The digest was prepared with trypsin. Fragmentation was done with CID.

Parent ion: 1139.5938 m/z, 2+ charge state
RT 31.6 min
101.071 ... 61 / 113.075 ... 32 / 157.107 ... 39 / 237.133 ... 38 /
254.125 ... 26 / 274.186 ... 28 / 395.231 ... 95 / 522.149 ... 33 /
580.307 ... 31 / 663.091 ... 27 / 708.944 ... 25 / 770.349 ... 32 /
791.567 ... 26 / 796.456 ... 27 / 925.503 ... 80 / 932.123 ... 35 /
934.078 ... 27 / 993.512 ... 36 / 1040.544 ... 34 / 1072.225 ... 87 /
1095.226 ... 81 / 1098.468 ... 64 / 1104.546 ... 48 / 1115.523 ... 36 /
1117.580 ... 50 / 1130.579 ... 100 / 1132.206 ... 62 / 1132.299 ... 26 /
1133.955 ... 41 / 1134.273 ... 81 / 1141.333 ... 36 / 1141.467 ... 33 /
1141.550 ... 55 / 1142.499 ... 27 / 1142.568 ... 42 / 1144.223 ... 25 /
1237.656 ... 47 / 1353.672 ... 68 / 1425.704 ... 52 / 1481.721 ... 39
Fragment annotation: none made
Candidates, best first: no reliable match
Observed mass: 2277.173 Da